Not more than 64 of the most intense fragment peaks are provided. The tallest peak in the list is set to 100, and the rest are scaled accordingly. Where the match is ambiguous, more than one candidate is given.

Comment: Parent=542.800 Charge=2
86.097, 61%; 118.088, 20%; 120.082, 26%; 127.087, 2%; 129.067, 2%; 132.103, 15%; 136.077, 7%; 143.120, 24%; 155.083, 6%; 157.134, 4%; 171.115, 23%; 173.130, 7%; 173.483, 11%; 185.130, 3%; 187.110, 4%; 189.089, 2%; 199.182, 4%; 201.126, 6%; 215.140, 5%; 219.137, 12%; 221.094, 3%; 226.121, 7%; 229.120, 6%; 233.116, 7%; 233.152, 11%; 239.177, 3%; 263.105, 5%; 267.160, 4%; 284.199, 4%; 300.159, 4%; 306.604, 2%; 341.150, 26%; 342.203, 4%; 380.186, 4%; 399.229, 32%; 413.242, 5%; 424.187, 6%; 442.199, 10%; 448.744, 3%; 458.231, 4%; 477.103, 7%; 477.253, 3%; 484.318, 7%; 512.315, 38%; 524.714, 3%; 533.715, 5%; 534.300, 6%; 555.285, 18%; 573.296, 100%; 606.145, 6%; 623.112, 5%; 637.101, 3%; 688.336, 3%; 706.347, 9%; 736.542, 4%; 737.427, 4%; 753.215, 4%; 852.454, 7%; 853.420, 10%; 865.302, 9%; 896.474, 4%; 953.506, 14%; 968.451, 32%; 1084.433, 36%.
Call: AVIDIPGADTL, 0.99
Monoisotopic mass: 1083.5812 Da | Intensity explained: 60% | From protein: Long-chain-fatty-acid--CoA ligase 4 (ACSL4, O60488) | Organism: Homo sapiens | Precursor neutral mass: 1083.585 Da
Ions assigned: imm L/I 86.097, internal PG-CO 127.087, internal GA 129.067, y(1) 132.103, a(2) 143.120, internal PG 155.083, b(2) 171.115, internal ID-CO 201.126, y(2)-H2O 215.140, internal PGA 226.121, internal ID 229.120, y(2) 233.152, b(3) 284.199, internal PGAD 341.150, b(4) 399.229, internal PGADT 442.199, y(5)-H2O 458.231, a(5) 484.318, b(5) 512.315, y(6)-H2O 555.285, y(6) 573.296, b(8) 737.427, b(9) 852.454, y(9)-H2O 896.474, b(10) 953.506
Looks chimeric with: ILDGSGYFDV, charge 2, m/z 543.26; its peaks: y(1) 118.088, y(2) 233.116, y(3) 380.186, b(7) 706.347, b(8) 853.420, b(9) 968.451

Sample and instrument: Organism of origin: Homo sapiens. Sample conditions: run type: fraction series; strain: SK-N-MC expressing HLA-A*02:01; material: cells; health: Ewing sarcoma; treatment: untreated; extract: HLA class I peptides (bb7.2 immunoprecipitation); fraction: 6. There was no protease digestion in this experiment. Source instrument: Orbitrap Fusion.